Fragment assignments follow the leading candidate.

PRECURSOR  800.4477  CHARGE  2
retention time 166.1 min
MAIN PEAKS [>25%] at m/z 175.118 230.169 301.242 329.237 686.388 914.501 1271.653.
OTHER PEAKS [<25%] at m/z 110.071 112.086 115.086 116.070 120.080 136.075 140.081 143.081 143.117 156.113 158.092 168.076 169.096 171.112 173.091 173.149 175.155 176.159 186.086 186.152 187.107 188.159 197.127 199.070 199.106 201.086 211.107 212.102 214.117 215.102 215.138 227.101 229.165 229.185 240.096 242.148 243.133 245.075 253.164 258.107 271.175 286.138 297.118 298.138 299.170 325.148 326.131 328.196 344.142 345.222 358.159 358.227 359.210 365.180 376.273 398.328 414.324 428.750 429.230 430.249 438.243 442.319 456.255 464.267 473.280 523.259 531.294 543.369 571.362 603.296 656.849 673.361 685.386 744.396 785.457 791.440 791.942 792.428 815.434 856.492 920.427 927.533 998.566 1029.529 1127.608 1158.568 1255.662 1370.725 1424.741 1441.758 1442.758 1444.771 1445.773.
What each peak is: y1 +R = 175.118, y3 +GL = 345.222, y4 +Q = 473.280, y6 +AE = 673.361, y7 +A = 744.396, y8 +A = 815.434, y9 +V = 914.501, y10 +D = 1029.529, y11 +E = 1158.568, y12 +L = 1271.653, b1 +(tmt)-V = 329.237, b2 +L = 442.319, b3 +E = 571.362, b4 +D = 686.388, b5 +V = 785.457, b6 +A = 856.492, b7 +A = 927.533, b8 +A = 998.566, b9 +E = 1127.608, b10 +Q = 1255.662, y1-17 = 158.092, y2-17 = 271.175, y3-17 = 328.196, y4-17 = 456.255, a1 = 301.242, a2 = 414.324, a3 = 543.369, parent-18^2+ = 791.440, int AA-28 = 115.086, int AA = 143.081, int VA-28 = 143.117, int VA = 171.112, int AE-28 = 173.091, int QG = 186.086, int DV-28 = 187.107, int AE = 201.086, int AAA = 214.117, int DV = 215.102, int LE-28 = 215.138, int EQ-18 = 240.096, int VAA = 242.148, int LE = 243.133, int ED = 245.075, int EQ = 258.107, int DVA = 286.138, int QGL = 299.170, int EDV-18 = 326.131, int EDV = 344.142, int LED = 358.159, imm(R-17) = 112.086, cleaved tag = 230.169, parent-18^2+ iso1 = 791.942
Matches:
- (tmt)-VLEDVAAAEQGLR, almost certain
PTMs: a TMT 6/10/11-plex tag on the N-terminus; Monoisotopic mass: 1598.8831 Da; Mass error: -1.4 ppm; Share of listed intensity explained: 78%; Cleavages seen: 11 of 12; Measured neutral mass: 1598.881 Da

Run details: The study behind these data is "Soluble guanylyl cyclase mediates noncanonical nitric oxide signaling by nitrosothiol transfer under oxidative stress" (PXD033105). Species in the dataset: Mus musculus and Rattus norvegicus. Digestion enzyme: trypsin. Instrument: Q Exactive HF.